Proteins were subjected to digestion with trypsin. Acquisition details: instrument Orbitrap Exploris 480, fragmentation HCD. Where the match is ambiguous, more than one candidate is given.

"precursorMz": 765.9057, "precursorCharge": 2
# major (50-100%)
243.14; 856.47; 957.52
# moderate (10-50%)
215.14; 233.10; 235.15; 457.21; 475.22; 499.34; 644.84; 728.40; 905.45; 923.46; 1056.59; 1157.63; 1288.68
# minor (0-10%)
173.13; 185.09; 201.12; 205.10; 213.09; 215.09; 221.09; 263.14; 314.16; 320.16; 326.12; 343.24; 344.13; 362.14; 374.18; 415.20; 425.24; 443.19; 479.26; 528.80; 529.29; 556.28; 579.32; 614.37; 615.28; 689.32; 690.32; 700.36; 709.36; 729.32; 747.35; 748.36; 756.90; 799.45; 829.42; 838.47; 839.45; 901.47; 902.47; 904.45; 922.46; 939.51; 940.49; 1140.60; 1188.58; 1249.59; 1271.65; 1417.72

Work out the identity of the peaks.
mz,ion
343.24,y3 +PVK
499.34,y4 +R
614.37,y5 +D
799.45,y7 +AN
856.47,y8 +G
957.52,y9 +T
479.26,y9²⁺
1056.59,y10 +V
528.80,y10²⁺
1157.63,y11 +T
579.32,y11²⁺
1288.68,y12 +M
644.84,y12²⁺
1417.72,y13 +E
709.36,y13²⁺
243.14,b2 +IE
374.18,b3 +M
475.22,b4 +T
1188.58,b11
839.45,y8-NH3
939.51,y9-H2O
940.49,y9-NH3
1140.60,y11-NH3
1271.65,y12-NH3
700.36,y13-H2O²⁺
457.21,b4-H2O
556.28,b5-H2O
215.14,a2
756.90,prec-H2O²⁺
173.13,internal TV-CO
201.12,internal TV
205.10,internal MT-CO
215.09,internal MT-H2O
233.10,internal MT
344.13,internal EMT-H2O
362.14,internal EMT

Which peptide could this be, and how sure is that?
IEMTVTGANDRPVK
Probability: 0.99

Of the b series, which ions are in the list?
b2, b3, b4 and b11.

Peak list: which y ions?
y3, y4, y5, y7, y8, y9, y10, y11, y12 and y13.

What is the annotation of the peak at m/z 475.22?
Identity of m/z 475.22: b4 - the first 4 residues (IEMT), charge 1+.